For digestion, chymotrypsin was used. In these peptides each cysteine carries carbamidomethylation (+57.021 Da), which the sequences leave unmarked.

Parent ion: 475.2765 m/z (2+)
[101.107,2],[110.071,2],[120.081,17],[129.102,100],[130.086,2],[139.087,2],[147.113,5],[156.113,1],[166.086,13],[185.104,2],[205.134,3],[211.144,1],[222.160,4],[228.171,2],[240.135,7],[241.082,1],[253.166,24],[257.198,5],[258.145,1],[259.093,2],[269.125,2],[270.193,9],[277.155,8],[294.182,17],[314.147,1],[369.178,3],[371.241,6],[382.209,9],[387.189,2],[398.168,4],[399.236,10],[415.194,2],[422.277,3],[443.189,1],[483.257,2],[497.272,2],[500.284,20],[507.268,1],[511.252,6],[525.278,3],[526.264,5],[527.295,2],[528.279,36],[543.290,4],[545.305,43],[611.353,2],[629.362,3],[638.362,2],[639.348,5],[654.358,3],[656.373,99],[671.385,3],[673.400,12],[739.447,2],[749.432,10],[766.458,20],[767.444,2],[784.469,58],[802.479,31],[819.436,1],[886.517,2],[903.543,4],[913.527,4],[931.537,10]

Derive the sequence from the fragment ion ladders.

Precursor at m/z 475.2765 and 2+, hence neutral mass 948.538 Da.

y ions: C-terminus first, starting mass water plus a proton (19.018):
y1 166.086: +147.068 = F
y2 294.182: +128.096 = K
y3 422.277: +128.095 = K
From the last y ion up to MH+: 527.27 = a stretch that the mass alone does not identify

In the b series, reading runs from the N-terminus and begins at a proton (1.007):
b2 270.193: +269.186 = a gap, perhaps L/I + R
b3 399.236: +129.043 = E
b4 528.279: +129.043 = E
b5 656.373: +128.094 = K
b6 784.469: +128.096 = K
How far from the last b ion to MH+ minus water? 147.07 = F

Putting the steps together: <269.186>EEKKF. This is not a full sequence.

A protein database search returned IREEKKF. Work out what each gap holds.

269.186 = IR (calculated 269.185)
Its calculated mass is 948.539 Da, and the precursor gives 948.538.

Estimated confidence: 0.99
Fragment annotation:
101.107 immonium K
120.081 immonium F
166.086 y1
240.135 internal EK-H2O
241.082 internal EE-H2O
253.166 b2-NH3
257.198 internal KK
258.145 internal EK
259.093 internal EE
270.193 b2
277.155 y2-NH3
294.182 y2
369.178 internal EEK-H2O
371.241 a3
382.209 b3-NH3
387.189 internal EEK
399.236 b3
415.194 internal REE
422.277 y3
500.284 a4
511.252 b4-NH3
528.279 b4
543.290 internal REEK
638.362 b5-H2O
639.348 b5-NH3
656.373 b5
766.458 b6-H2O
767.444 b6-NH3
784.469 b6
819.436 y6-NH3